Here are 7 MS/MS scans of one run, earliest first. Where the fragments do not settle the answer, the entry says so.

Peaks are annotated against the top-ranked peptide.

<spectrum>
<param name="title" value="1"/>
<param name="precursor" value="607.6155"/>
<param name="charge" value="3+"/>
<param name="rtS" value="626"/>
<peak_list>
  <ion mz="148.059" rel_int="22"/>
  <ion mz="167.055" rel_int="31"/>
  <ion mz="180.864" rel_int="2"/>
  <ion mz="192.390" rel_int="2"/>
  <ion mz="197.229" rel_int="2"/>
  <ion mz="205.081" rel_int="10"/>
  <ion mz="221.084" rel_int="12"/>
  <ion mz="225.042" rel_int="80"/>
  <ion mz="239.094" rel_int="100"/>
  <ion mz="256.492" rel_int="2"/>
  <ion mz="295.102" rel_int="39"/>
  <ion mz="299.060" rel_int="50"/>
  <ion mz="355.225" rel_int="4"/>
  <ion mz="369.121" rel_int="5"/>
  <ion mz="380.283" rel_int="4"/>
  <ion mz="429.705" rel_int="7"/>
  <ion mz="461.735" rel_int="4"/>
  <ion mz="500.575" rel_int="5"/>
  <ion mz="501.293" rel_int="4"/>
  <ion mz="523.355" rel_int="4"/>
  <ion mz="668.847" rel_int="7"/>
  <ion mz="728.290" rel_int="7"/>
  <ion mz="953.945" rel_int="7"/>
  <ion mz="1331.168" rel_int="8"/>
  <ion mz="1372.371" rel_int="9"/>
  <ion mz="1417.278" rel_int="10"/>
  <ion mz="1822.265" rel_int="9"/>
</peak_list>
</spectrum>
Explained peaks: none made
Rank 1: no peptide assigned

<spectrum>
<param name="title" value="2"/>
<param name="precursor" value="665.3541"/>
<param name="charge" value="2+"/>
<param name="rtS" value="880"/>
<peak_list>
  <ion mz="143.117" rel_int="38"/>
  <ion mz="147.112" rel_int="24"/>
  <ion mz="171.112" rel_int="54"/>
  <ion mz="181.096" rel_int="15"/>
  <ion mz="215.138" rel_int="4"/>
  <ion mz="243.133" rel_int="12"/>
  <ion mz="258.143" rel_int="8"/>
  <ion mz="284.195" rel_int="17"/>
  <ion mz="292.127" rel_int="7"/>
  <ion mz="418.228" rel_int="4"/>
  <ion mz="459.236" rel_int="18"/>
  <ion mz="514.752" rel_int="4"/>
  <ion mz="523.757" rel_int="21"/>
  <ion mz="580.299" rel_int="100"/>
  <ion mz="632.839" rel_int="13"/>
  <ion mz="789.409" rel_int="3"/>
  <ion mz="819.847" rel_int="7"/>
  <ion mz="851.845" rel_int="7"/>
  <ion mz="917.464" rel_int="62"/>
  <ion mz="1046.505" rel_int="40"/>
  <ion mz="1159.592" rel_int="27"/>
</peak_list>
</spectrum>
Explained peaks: 147.11 -> y1 +K; 418.23 -> y4 +AAE; 789.41 -> y7 +NKE; 917.46 -> y9 +GA; 459.24 -> y9²⁺; 1046.51 -> y10 +E; 523.76 -> y10²⁺; 1159.59 -> y11 +L; 580.30 -> y11²⁺; 171.11 -> b2 +AV; 284.20 -> b3 +L; 258.14 -> y2-H2O; 514.75 -> y10-H2O²⁺; 143.12 -> a2; 215.14 -> internal LE-CO; 243.13 -> internal LE
Rank 1: AVLEGANKEAAEK (highly likely)

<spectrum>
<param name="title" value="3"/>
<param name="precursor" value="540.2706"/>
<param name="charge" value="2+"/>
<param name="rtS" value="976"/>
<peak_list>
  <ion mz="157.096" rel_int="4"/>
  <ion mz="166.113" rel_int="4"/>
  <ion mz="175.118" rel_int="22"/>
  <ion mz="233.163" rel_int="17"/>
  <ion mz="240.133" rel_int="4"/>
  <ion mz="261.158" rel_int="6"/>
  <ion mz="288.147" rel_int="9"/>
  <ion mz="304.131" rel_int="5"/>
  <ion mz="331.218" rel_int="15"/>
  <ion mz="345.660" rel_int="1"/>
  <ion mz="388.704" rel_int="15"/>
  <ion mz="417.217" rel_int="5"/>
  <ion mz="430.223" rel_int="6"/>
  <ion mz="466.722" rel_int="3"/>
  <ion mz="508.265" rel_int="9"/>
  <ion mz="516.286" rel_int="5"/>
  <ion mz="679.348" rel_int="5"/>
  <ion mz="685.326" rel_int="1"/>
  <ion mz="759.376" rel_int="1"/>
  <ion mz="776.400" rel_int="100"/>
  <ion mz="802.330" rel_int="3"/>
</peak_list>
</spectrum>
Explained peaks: 175.12 -> y1 +R; 417.22 -> y3 +NQ; 516.29 -> y4 +V; 679.35 -> y5 +Y; 776.40 -> y6 +P; 388.70 -> y6²⁺; 157.10 -> b2 +VG; 304.13 -> b3 +M[Oxidation]; 759.38 -> y6-NH3; 240.13 -> b3-CH4SO; 508.27 -> precursor-CH4SO²⁺
Rank 1: VGM[Oxidation]PYVNQR (highly likely)

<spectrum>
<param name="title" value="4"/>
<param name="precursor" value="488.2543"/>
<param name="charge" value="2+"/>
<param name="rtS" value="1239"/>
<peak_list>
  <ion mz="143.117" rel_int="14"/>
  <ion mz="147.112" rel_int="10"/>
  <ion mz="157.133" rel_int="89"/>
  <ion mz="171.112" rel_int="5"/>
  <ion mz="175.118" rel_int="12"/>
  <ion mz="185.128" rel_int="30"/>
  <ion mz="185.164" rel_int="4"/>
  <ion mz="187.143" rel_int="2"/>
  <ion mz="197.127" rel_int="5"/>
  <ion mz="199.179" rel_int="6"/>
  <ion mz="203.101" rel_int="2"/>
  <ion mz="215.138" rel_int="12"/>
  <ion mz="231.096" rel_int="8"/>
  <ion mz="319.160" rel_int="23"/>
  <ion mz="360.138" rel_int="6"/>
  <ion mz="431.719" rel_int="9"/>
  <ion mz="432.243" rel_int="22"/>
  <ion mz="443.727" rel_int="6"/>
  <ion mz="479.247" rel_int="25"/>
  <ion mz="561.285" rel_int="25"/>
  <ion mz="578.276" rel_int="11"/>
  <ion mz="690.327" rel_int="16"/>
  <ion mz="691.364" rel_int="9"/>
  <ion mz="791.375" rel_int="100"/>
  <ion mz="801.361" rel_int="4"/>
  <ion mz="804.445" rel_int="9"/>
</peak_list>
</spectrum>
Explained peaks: 147.11 -> y1 +K; 319.16 -> y3 +GD; 432.24 -> y4 +I; 561.29 -> y5 +E; 690.33 -> y6 +E; 791.38 -> y7 +T; 185.13 -> b2 +AL; 443.73 -> y8-H2O²⁺; 157.13 -> a2; 479.25 -> precursor-H2O²⁺; 143.12 -> internal IG-CO; 171.11 -> internal IG; 187.14 -> internal LT-CO; 197.13 -> internal LT-H2O; 203.10 -> internal TE-CO; 215.14 -> internal LT; 231.10 -> internal TE; 360.14 -> internal TEE
Rank 1: ALTEEIGDK (highly likely)

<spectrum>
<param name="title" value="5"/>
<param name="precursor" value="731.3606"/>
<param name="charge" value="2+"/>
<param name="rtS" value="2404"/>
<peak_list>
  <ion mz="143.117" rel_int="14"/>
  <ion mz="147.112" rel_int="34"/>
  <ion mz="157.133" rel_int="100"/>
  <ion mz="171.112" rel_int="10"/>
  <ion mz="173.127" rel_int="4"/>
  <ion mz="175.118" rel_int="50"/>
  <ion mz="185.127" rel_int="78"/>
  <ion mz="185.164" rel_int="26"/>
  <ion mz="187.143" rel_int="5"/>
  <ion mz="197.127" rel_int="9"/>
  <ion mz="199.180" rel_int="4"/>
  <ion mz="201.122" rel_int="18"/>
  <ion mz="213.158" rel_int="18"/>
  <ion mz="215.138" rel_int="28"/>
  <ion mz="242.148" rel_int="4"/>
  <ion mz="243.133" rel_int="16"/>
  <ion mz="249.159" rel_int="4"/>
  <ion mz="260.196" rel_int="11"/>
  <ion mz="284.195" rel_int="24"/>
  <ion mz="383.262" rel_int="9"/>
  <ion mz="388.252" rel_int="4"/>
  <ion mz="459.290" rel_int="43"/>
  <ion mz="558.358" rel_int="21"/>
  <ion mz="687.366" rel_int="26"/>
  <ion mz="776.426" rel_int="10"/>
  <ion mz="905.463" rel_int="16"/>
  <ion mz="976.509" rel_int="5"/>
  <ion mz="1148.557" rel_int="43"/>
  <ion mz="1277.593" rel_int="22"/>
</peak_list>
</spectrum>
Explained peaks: none made
Rank 1: no peptide assigned

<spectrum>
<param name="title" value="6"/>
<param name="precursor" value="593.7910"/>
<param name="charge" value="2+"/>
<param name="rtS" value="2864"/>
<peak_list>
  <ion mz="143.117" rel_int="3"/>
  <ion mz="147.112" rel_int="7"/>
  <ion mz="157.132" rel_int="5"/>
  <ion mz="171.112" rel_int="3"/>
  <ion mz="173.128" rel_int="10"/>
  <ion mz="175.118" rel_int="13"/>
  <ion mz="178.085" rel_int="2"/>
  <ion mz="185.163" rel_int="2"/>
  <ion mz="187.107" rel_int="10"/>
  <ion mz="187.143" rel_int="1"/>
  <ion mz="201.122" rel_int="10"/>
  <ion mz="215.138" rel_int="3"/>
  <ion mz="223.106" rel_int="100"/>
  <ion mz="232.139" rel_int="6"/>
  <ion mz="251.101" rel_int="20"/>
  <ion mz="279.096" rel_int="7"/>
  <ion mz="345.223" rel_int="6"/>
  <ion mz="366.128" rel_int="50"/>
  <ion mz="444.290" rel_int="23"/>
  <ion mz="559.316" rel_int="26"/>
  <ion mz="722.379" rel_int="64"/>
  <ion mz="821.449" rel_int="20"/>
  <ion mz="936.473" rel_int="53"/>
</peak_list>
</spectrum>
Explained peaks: none made
Rank 1: not identified

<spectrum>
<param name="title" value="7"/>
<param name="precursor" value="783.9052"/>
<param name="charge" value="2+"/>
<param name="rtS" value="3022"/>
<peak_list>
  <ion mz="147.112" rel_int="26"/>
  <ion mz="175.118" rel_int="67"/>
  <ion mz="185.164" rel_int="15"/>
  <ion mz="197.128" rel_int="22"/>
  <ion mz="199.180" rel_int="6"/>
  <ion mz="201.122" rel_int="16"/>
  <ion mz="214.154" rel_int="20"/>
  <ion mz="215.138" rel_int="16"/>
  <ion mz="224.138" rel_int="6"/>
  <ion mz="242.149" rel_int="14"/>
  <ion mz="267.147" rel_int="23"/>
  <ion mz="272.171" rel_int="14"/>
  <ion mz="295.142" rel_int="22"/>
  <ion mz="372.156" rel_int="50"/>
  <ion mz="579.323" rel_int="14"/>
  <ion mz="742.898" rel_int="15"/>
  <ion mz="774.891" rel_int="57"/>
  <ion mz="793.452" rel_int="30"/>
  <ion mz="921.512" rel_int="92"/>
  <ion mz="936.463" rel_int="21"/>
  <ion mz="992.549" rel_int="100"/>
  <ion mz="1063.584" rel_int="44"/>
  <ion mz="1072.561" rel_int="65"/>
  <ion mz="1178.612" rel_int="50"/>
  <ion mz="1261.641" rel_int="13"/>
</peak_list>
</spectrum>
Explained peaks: 175.12 -> y1 +R; 579.32 -> y5; 793.45 -> y7 +TL; 921.51 -> y9 +GA; 992.55 -> y10 +A; 1063.58 -> y11 +A; 1178.61 -> y12 +D; 242.15 -> b2 +QL; 1261.64 -> y13-CH4SO; 224.14 -> b2-H2O; 372.16 -> b3-NH3; 214.15 -> a2; 774.89 -> precursor-H2O²⁺; 197.13 -> internal TL-H2O; 215.14 -> internal TL
Rank 1: QLM[Oxidation]DAAGATLTGFVR (almost certain)

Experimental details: Conditions of this sample: organism: Homo sapiens; material: dental calculus (ancient). Proteins were proteolysed with trypsin. Note that the instrument was Q Exactive HF.